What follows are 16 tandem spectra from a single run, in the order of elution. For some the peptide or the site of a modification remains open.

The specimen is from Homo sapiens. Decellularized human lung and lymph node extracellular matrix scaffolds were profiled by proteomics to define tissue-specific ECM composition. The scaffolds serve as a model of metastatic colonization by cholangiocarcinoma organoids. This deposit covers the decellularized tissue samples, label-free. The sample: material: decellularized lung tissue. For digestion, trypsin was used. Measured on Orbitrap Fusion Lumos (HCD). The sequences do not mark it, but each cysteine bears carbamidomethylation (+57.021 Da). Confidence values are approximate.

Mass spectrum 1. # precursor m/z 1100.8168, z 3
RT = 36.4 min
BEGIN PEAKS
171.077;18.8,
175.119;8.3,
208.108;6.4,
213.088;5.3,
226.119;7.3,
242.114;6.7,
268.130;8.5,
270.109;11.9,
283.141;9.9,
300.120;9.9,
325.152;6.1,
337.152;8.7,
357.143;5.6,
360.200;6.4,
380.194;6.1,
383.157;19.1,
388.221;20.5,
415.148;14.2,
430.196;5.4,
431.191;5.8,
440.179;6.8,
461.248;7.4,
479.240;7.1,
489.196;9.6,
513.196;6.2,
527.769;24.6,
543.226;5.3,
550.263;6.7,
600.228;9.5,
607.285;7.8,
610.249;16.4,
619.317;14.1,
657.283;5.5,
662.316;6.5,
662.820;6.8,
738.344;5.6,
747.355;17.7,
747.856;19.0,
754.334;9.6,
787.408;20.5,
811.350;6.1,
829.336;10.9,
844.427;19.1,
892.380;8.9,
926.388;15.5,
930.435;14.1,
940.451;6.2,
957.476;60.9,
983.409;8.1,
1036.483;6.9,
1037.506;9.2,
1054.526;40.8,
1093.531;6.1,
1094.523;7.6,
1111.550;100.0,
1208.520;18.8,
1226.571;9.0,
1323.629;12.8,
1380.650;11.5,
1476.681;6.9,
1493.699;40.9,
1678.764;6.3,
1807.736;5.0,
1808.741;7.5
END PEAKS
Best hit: no peptide assigned

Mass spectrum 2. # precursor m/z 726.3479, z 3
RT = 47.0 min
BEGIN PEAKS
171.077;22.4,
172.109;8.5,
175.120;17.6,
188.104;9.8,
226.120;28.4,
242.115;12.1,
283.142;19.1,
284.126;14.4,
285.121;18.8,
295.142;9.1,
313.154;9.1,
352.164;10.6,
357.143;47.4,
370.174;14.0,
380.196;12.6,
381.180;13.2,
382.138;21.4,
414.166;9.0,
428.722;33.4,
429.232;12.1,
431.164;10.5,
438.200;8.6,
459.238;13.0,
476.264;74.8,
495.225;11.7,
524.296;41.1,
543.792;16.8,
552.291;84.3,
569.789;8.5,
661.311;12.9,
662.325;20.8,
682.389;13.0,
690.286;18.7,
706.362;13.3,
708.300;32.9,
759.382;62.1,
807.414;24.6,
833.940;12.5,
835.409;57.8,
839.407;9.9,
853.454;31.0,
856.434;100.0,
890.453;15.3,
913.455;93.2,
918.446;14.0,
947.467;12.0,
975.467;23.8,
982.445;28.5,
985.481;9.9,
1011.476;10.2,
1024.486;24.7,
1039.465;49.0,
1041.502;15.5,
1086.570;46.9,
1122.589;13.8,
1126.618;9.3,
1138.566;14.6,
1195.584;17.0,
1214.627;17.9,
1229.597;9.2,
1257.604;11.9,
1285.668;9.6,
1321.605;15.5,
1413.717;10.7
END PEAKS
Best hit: RGPP(+15.99)GAPGEM(+15.99)GPQGPPGEPGFR (confidence 70%)
Peak identities:
171.077  int. P(+15.99)G
175.120  y1
226.120  int. PQ
242.115  int. P(+15.99)GA
283.142  int. GPQ
284.126  int. PGE
380.196  y7^2+
381.180  int. PPGE
428.722  y8^2+
431.164  int. PGEM(+15.99)
438.200  int. PGEPG
459.238  y4-NH3
476.264  y4
524.296  a6
552.291  b6
569.789  y11^2+
661.311  b14^2+
662.325  y6
706.362  b8
759.382  y7
807.414  a9
835.409  b9
839.407  y8-NH3
856.434  y8
913.455  y9
918.446  b10-CH4SO
975.467  b11-CH4SO
982.445  b10
1011.476  a11
1024.486  y10-NH3
1039.465  b11
1041.502  y10
1138.566  y11
1195.584  y12
1257.604  b14-CH4SO
1321.605  b14

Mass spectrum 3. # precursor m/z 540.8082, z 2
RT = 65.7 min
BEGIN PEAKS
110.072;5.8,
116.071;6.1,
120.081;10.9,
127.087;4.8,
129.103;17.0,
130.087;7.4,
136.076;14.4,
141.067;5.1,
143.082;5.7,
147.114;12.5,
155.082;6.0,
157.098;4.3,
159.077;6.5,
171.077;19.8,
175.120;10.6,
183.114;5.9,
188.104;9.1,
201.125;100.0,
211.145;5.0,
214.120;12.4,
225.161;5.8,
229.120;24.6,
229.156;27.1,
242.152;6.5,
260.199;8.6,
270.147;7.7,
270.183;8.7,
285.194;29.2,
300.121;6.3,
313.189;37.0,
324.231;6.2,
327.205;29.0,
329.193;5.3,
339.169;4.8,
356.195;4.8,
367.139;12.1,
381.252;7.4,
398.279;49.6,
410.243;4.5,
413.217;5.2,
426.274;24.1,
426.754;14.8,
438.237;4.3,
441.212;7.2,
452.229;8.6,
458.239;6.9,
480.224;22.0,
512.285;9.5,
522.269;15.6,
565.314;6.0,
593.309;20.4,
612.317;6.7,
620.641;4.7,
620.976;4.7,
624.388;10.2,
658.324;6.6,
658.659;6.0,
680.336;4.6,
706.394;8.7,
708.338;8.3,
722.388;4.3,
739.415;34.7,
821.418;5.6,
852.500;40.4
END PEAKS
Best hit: DLLN(+0.98)NHILK (confidence 90%); or DLLNN(+0.98)HILK (confidence 5%)
Peak identities, assuming the first:
110.072  Imm-H
129.103  y1-H2O
130.087  y1-NH3
147.114  y1
201.125  a2
229.120  b2
260.199  y2
367.139  int. N(+0.98)NH
426.754  y7^2+
480.224  int. LN(+0.98)NH
624.388  y5
680.336  a6
708.338  b6
722.388  y6-NH3
739.415  y6
821.418  b7
852.500  y7

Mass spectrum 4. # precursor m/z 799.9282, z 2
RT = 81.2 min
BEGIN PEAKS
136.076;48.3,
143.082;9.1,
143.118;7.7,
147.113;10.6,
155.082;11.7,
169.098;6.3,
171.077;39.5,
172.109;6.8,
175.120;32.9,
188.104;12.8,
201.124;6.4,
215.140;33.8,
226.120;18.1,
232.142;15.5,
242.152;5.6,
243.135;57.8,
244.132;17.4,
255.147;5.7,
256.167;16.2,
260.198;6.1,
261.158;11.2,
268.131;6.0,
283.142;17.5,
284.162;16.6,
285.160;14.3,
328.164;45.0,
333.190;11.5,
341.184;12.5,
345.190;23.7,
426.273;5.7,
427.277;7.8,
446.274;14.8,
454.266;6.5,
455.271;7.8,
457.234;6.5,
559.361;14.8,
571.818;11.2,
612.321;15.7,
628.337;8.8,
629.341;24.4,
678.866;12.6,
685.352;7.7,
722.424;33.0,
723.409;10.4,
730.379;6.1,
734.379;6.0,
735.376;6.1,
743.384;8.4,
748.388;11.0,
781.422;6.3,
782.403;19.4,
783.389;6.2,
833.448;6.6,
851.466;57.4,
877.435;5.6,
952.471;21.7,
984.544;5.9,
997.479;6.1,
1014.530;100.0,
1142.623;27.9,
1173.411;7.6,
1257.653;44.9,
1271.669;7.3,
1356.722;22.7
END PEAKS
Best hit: LEVN(+0.98)KYQ(+0.98)YLLTGR (confidence 99%)
Peak identities:
136.076  Imm-Y
175.120  y1
215.140  a2
232.142  y2
243.135  b2
244.132  int. N(+0.98)K
333.190  y3
446.274  y4
457.234  b4
559.361  y5
571.818  y9^2+
678.866  y11^2+
722.424  y6
730.379  b6-H2O
734.379  y12-H2O^2+
743.384  y12^2+
748.388  b6
833.448  y7-H2O
851.466  y7
877.435  b7
1014.530  y8
1142.623  y9
1257.653  y10
1356.722  y11

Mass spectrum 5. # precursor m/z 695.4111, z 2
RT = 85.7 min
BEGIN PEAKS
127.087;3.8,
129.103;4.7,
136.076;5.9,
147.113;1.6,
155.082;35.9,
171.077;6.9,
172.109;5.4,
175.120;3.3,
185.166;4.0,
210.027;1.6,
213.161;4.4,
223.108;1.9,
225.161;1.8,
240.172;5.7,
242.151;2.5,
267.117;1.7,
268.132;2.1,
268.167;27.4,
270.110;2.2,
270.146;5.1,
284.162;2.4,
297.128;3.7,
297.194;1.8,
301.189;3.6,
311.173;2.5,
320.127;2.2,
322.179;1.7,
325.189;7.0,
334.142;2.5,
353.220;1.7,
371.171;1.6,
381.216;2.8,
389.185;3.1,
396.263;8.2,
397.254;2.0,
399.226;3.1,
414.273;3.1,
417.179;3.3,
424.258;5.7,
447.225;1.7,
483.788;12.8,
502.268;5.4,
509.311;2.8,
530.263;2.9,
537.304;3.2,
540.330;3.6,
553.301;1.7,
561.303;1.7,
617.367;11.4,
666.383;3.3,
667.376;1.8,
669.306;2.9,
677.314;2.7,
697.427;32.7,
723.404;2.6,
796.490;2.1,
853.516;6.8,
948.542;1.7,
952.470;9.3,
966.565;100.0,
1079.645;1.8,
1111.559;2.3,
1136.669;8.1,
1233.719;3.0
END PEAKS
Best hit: GVPGLP(+15.99)GVP(+15.99)GLLGPK (confidence 75%)
Peak identities:
127.087  int. PG-CO
129.103  a2
147.113  y1
155.082  int. PG
171.077  int. P(+15.99)G
268.167  int. PGL
270.146  int. P(+15.99)GV
284.162  y3-NH3
301.189  y3
311.173  b4
381.216  int. PGLP(+15.99)
396.263  y4-H2O
414.273  y4
424.258  b5
483.788  y10^2+
509.311  a6
537.304  b6
540.330  y11^2+
553.301  int. P(+15.99)GVP(+15.99)GL
617.367  y13^2+
697.427  y7
796.490  y8
853.516  y9
966.565  y10
1079.645  y11
1136.669  y12
1233.719  y13

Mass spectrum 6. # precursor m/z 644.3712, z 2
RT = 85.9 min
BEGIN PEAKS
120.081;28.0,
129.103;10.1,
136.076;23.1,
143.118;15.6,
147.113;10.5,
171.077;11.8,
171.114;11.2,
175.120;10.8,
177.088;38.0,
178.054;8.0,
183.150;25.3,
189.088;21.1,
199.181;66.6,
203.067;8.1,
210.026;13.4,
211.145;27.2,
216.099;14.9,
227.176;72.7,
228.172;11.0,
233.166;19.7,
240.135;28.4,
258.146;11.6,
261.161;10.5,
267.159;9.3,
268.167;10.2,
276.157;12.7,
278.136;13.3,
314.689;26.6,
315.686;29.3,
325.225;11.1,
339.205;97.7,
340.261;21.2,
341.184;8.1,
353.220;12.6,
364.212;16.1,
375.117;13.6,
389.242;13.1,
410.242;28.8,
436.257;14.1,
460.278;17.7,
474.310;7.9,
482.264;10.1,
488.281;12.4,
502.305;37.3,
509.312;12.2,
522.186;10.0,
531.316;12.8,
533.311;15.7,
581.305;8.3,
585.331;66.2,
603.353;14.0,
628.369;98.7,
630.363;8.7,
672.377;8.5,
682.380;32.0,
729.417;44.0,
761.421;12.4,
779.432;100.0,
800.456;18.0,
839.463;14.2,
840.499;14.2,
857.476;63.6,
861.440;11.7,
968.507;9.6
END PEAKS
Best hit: AVPLQPPPPLTSA (confidence 99%)
Peak identities:
143.118  a2
171.114  b2
177.088  y2
268.167  b3
278.136  y3
339.205  int. PLQ
436.257  int. PLQP
502.305  int. PPPPL
509.312  b5
533.311  int. PLQPP
585.331  y6
603.353  int. PPPPLT
630.363  int. PLQPPP
682.380  y7
761.421  y8-H2O
779.432  y8

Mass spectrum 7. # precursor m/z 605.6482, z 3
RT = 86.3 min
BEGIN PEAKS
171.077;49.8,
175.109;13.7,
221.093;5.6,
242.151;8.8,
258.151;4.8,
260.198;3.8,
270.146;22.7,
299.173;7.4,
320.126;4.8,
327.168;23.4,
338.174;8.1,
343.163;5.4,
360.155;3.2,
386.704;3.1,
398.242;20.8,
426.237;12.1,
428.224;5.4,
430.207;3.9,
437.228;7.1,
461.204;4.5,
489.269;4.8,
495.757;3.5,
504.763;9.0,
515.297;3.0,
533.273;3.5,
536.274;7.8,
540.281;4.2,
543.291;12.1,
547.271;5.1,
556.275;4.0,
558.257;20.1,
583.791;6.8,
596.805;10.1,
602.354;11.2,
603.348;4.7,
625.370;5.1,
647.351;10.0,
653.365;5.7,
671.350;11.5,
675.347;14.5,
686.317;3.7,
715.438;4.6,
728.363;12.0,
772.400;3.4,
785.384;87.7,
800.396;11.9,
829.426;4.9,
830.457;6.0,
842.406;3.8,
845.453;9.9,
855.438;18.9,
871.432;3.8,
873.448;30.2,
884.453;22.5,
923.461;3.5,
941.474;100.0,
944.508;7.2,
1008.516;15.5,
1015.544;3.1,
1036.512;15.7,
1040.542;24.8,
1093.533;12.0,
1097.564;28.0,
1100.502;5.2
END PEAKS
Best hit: GRDTLQEANDILN(+0.98)NLK (confidence 50%); or GRDTLQEANDILNN(+0.98)LK (confidence 40%)
Peak identities, assuming the first:
260.198  y2
430.207  b4
489.269  y4
515.297  a5
543.291  b5
602.354  y5
671.350  b6
715.438  y6
772.400  a7
800.396  b7
871.432  b8
944.508  y8
1015.544  y9
1100.502  b10

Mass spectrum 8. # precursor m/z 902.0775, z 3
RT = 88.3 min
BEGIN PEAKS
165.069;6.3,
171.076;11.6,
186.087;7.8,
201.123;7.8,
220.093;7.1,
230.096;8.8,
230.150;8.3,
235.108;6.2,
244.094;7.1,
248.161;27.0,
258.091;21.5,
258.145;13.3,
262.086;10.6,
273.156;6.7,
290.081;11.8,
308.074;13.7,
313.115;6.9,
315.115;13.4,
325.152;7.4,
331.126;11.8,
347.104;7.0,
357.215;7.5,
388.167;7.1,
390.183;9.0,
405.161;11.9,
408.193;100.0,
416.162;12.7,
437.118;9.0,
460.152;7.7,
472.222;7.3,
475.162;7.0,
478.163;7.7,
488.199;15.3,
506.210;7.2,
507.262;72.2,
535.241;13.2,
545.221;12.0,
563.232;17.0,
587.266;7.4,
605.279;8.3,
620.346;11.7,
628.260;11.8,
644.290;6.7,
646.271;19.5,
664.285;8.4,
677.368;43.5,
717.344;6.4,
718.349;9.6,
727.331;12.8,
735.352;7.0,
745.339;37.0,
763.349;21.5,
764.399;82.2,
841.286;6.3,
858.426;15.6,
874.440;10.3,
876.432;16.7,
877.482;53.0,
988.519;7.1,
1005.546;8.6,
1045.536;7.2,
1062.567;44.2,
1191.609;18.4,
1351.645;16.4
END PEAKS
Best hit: TGPCFTVISN(+0.98)QM(+15.99)CQ(+0.98)GQLSGIVCTK (confidence 70%); or TGPCFTVISNQ(+0.98)M(+15.99)CQ(+0.98)GQLSGIVCTK (confidence 25%)
Peak identities, assuming the first:
186.087  int. GQ
201.123  int. TV
230.096  int. PC-CO
230.150  y2-H2O
244.094  int. N(+0.98)Q
248.161  y2
258.091  int. PC
258.145  int. LSG
262.086  int. CT
290.081  int. CQ(+0.98)
308.074  int. M(+15.99)C
313.115  int. SN(+0.98)Q-H2O
315.115  int. GPC
331.126  int. SN(+0.98)Q
347.104  int. CQ(+0.98)G
357.215  int. SGIV
388.167  a4
390.183  y3-H2O
405.161  int. PCF
408.193  y3
416.162  b4
437.118  int. M(+15.99)CQ(+0.98)
475.162  int. CQ(+0.98)GQ
478.163  int. SN(+0.98)QM(+15.99)
506.210  int. PCFT
507.262  y4
545.221  b5-H2O
563.232  b5
605.279  int. PCFTV
620.346  y5
646.271  b6-H2O
664.285  b6
677.368  y6
735.352  a7
745.339  b7-H2O
763.349  b7
764.399  y7
858.426  b8-H2O
876.432  b8
877.482  y8
988.519  y9-NH3
1005.546  y9
1045.536  y10-NH3
1062.567  y10
1191.609  y11
1351.645  y12

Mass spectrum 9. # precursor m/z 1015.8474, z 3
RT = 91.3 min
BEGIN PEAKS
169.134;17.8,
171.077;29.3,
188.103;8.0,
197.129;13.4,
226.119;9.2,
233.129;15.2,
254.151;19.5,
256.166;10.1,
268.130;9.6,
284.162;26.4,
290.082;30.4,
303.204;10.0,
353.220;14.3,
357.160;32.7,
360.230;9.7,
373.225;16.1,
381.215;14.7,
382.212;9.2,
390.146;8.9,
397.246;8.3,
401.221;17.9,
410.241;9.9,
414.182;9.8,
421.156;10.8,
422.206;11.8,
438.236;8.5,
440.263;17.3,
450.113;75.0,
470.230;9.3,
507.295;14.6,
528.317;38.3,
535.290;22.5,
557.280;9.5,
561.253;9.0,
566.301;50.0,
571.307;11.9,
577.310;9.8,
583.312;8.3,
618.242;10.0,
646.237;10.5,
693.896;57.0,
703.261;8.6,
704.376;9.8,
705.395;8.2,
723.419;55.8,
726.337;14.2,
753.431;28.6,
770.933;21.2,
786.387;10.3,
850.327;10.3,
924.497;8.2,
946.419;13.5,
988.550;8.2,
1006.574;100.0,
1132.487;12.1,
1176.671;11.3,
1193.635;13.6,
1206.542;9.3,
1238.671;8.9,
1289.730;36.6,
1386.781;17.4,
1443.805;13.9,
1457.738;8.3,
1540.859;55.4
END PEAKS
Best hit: GEP(+15.99)GLLCTQCPYIPGPP(+15.99)GLP(+15.99)GLP(+15.99)GLHGVK (confidence 35%)
Peak identities:
268.130  int. GPP(+15.99)
284.162  int. P(+15.99)GL
303.204  y3
381.215  int. PP(+15.99)GL
390.146  int. CTQ
397.246  int. P(+15.99)GLL
410.241  y8-NH3^2+
421.156  int. CPY
422.206  int. PGPP(+15.99)G
440.263  y4
470.230  b5
535.290  int. PGPP(+15.99)GL
557.280  int. P(+15.99)GLLC
577.310  int. P(+15.99)GLHGV
583.312  b6
693.896  y14^2+
723.419  y7
770.933  y16^2+
1006.574  y10
1132.487  b10
1176.671  y12
1289.730  y13
1386.781  y14
1443.805  y15
1540.859  y16

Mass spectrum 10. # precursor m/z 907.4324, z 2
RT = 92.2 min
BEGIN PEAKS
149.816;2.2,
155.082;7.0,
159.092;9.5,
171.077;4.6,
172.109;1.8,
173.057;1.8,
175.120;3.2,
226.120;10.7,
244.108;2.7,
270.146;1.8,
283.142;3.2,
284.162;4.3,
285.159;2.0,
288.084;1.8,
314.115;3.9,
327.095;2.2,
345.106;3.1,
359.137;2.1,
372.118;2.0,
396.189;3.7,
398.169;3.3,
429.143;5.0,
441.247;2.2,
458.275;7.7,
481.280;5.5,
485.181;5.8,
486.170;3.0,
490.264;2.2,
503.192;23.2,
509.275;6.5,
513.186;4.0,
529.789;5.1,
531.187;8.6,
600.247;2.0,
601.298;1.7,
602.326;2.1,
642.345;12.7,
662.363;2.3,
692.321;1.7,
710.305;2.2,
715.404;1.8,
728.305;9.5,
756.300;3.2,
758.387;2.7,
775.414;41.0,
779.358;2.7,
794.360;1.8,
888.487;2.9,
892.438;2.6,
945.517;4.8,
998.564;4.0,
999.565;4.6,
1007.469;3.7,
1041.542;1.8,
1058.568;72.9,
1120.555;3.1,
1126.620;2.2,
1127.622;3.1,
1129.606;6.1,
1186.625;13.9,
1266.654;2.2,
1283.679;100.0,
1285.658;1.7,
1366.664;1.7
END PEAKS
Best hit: GDDGWPGAP(+15.99)GLP(+15.99)GFP(+15.99)GLR (confidence 75%)
Peak identities:
155.082  int. PG
159.092  Imm-W
171.077  int. P(+15.99)G
173.057  b2
175.120  y1
226.120  int. PGA
244.108  int. GW
284.162  int. P(+15.99)GL
288.084  b3
327.095  b4-H2O
345.106  b4
359.137  int. DGW
396.189  int. PGAP(+15.99)G
441.247  y4-NH3
458.275  y4
503.192  a5
509.275  int. PGAP(+15.99)GL
529.789  y10^2+
531.187  b5
601.298  int. P(+15.99)GLP(+15.99)GF
642.345  y13^2+
662.363  y6
728.305  a8
756.300  b8
758.387  y7-NH3
775.414  y7
945.517  y9
1041.542  y10-NH3
1058.568  y10
1129.606  y11
1186.625  y12
1266.654  y13-NH3
1283.679  y13

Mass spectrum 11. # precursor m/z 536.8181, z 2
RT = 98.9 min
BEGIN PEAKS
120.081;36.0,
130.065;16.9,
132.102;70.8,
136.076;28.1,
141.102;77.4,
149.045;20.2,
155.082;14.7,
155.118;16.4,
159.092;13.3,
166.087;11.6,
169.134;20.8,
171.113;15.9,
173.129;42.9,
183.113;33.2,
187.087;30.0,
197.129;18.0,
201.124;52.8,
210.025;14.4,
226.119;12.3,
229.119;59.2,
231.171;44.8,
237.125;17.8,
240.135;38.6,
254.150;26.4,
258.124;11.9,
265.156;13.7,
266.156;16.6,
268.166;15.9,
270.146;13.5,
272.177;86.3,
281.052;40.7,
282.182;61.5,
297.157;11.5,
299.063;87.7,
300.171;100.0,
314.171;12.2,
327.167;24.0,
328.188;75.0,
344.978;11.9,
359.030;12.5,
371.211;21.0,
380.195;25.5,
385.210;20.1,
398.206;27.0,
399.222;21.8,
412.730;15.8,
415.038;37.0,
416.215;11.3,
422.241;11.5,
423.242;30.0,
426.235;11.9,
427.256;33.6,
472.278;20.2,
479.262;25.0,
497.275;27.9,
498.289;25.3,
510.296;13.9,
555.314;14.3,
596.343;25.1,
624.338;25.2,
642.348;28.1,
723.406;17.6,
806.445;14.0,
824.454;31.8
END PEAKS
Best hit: LDVVAGSVTVL (confidence 99%)
Peak identities:
132.102  y1
201.124  a2
229.119  b2
231.171  y2
314.171  int. DVV
328.188  b3
385.210  int. DVVA
427.256  b4
498.289  b5
555.314  b6
624.338  b7-H2O
642.348  b7
723.406  b8-H2O
824.454  b9-H2O

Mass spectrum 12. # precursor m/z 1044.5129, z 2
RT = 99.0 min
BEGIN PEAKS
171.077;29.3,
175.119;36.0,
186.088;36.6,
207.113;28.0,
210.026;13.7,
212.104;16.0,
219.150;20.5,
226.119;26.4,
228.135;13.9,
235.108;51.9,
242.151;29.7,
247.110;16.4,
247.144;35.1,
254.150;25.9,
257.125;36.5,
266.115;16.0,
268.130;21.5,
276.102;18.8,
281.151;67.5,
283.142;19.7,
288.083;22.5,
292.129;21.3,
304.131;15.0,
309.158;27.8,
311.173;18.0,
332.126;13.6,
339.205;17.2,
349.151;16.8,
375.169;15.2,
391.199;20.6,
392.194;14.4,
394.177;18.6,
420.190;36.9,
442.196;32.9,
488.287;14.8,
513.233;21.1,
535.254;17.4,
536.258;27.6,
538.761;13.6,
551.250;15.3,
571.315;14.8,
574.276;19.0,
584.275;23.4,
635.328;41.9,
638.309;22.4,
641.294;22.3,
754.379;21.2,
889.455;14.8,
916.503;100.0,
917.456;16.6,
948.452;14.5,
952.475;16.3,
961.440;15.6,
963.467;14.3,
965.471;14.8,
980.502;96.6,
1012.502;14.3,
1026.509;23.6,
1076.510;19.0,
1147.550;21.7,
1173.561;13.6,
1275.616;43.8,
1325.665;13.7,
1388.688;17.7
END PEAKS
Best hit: VFLQM(+15.99)PSEQAAGLYAGQYV (confidence 98%)
Peak identities:
219.150  a2
247.144  b2
281.151  y2
391.199  y3-H2O
488.287  b4
635.328  b5
948.452  b8
1012.502  y10
1076.510  b9
1147.550  b10
1275.616  b12
1388.688  b13

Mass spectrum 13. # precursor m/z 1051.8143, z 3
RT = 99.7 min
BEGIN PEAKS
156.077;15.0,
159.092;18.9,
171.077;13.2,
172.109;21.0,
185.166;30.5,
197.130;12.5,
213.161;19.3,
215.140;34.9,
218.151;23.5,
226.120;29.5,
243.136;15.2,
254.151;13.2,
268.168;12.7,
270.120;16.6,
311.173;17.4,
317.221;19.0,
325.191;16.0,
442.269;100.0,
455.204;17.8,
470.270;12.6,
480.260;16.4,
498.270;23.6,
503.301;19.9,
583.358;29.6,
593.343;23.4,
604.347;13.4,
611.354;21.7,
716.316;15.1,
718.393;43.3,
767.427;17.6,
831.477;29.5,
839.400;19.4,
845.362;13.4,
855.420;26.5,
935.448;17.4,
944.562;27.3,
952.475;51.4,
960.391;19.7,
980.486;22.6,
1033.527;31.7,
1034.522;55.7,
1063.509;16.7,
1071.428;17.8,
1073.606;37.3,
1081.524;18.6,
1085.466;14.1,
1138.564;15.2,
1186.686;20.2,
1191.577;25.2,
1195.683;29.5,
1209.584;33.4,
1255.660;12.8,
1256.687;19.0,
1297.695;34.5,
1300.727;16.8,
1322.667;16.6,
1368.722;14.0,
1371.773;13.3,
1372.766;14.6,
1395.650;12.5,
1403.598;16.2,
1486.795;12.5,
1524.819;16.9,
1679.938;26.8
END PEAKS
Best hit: EIGEATEHLTQLEADLTDVQDENFNANH (confidence 90%)
Peak identities:
156.077  y1
215.140  a2
243.136  b2
270.120  y2
455.204  y4
480.260  int. HLTQ
716.316  y6
845.362  y7
952.475  a9
960.391  y8
980.486  b9
1063.509  b10-H2O
1071.428  y9-NH3
1081.524  b10
1191.577  b11-H2O
1209.584  b11
1322.667  b12
1403.598  y12

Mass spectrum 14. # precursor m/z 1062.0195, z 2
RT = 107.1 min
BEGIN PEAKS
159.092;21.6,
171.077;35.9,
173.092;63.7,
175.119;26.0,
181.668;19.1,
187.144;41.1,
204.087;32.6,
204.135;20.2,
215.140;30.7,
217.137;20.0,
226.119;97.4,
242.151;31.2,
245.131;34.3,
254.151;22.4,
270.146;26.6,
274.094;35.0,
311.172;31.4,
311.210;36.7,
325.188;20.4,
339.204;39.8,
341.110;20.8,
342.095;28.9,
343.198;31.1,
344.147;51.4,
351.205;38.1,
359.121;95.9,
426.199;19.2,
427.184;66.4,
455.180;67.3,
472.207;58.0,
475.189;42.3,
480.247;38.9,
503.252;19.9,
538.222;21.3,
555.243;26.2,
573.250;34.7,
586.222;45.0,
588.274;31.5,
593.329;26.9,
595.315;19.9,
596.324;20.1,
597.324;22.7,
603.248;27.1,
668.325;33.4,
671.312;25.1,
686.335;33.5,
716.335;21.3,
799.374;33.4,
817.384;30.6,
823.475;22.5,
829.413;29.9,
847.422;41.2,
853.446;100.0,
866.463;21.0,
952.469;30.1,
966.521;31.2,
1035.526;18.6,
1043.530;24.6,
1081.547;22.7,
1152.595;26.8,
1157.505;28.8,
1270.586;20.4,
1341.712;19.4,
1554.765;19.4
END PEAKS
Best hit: LDGPADSSDLADLPYIEFGK (confidence 90%)
Peak identities:
204.135  y2
351.205  y3
480.247  y4
593.329  y5
853.446  y7
966.521  y8
1081.547  y9
1152.595  y10
1157.505  b12
1270.586  b13
1554.765  y14

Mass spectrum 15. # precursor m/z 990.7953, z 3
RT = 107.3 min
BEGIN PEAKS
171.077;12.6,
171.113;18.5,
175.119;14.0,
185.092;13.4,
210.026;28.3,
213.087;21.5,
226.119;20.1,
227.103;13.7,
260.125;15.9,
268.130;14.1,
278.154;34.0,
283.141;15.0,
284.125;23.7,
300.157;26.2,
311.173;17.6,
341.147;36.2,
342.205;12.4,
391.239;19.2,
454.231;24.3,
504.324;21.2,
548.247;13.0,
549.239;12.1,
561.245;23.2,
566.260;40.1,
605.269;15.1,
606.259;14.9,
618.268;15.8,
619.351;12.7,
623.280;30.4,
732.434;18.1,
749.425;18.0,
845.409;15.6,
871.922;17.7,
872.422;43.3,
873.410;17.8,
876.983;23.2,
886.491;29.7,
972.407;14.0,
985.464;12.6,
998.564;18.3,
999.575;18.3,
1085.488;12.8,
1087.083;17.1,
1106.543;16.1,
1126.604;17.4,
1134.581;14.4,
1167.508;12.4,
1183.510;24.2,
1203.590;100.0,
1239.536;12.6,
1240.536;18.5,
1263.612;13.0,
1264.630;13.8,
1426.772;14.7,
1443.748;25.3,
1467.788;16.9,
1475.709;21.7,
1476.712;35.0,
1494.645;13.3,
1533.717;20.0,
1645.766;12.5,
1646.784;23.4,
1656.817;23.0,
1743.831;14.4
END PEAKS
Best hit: GPEGPQGP(+15.99)P(+15.99)GHQGPP(+15.99)GPDECEILDIIMK (confidence 60%); or GPEGPQGPP(+15.99)GHQGP(+15.99)P(+15.99)GPDECEILDIIMK (confidence 5%)
Peak identities, assuming the first:
268.130  int. GPP(+15.99)
278.154  y2
283.141  int. GPQ
284.125  b3
341.147  b4
342.205  int. ILD
391.239  y3
504.324  y4
548.247  b6-H2O
549.239  int. P(+15.99)P(+15.99)GHQ
566.260  b6
605.269  b7-H2O
606.259  b7-NH3
619.351  y5
623.280  b7
732.434  y6
871.922  y15^2+
1167.508  b23-H2O^2+
1475.709  y12
1476.712  y12 13C

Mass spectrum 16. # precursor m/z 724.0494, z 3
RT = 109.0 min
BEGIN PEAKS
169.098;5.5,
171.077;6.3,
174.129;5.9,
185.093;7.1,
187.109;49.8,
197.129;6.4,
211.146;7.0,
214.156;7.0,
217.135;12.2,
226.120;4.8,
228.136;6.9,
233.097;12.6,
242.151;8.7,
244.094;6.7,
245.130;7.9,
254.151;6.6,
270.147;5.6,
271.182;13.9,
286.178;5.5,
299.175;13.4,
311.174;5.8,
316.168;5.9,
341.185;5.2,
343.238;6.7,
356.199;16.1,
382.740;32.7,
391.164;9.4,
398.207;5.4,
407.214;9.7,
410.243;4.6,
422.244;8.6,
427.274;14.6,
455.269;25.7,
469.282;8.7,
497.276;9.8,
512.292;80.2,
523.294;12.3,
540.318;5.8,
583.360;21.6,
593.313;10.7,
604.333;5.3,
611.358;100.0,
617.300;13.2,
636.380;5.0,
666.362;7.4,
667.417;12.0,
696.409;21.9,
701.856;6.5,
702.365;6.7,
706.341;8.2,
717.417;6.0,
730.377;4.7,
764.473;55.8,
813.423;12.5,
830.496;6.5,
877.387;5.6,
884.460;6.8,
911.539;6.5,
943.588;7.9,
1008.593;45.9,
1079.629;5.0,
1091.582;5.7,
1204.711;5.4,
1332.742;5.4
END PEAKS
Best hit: EMPAFTAELTAPFPPVGAPVK (confidence 90%)
Peak identities:
226.120  int. GAP
228.136  int. VGA
233.097  a2
254.151  int. PVG
270.147  int. TAP
286.178  int. LTA
316.168  int. PAF
343.238  y3
382.740  y8^2+
422.244  int. PPVGA
540.318  y11^2+
617.300  int. PAFTAE
667.417  y7
764.473  y8
877.387  b8
911.539  y9
1008.593  y10
1079.629  y11